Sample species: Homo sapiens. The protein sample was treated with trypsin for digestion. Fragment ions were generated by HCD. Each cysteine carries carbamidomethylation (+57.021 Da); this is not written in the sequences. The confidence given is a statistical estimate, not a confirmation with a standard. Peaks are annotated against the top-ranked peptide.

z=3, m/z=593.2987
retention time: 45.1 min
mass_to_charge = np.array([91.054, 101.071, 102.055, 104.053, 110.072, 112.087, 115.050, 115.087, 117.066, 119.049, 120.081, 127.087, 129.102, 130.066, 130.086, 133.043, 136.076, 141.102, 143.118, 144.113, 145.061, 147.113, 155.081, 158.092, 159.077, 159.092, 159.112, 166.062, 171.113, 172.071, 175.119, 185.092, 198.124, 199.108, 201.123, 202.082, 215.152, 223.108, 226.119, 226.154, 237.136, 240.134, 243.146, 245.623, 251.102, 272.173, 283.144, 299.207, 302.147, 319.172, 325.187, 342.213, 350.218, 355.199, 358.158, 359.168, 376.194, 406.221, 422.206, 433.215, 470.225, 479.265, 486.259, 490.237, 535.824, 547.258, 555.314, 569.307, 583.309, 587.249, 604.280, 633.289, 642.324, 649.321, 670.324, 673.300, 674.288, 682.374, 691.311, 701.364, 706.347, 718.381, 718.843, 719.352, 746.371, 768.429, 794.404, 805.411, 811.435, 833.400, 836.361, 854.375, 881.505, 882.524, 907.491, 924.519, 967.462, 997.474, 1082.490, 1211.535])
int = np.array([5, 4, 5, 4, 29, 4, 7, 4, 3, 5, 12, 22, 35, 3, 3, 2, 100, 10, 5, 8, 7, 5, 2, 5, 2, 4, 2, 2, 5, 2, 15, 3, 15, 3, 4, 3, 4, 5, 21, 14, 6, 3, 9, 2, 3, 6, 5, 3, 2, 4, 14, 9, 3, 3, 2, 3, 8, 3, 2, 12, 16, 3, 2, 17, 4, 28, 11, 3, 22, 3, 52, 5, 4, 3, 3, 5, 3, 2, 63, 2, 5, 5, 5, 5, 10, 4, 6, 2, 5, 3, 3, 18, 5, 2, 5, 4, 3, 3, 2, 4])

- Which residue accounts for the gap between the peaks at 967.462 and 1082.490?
  Spacing 115.028 -> aspartate (D), residue mass 115.027.

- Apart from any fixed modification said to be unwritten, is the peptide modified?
  Yes, report carbamylation on the N-terminus.

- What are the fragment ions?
  136.076 immonium Y | 691.311 y9 | 604.280 y8 | 547.258 y7 | 583.309 int. PKEDI | 226.119 b2-NH3 | 854.375 y10 | 490.237 y6 | 470.225 int. PKED | 175.119 y1 | 325.187 b3-NH3 | 226.154 int. PK | 433.215 y5 | 746.371 int. PKEDIY | 243.146 b2 | 342.213 b3 | 376.194 y4 | 144.113 a1 | 115.050 int. GG | 145.061 int. SG | 794.404 b7-NH3 | 907.491 b8-NH3 | 223.108 int. YS-CO | 811.435 b7 | 143.118 int. AV-CO | 102.055 immonium E | 171.113 int. AV | 718.843 y15(2+) | 158.092 y1-NH3 | 673.300 y9-H2O | 215.152 a2 | 112.087 immonium R-NH3 | 319.172 y3 | 1211.535 y13 | 924.519 b8 | 117.066 int. SG-CO | 355.199 int. PKE | 967.462 y11 | 202.082 int. SGG | 406.221 b7(2+) | 359.168 y4-NH3 | 836.361 y10-H2O | 251.102 int. YS | 674.288 y9-NH3 | 587.249 y8-NH3 | 302.147 y3-NH3 | 486.259 int. KEDI | 1082.490 y12 | 245.623 y6(2+) | 172.071 int. GGG | 358.158 int. EDI

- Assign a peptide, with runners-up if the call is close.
  #1 [+43.0058]-KAVPKEDIYSGGGGGGSR, probability 99%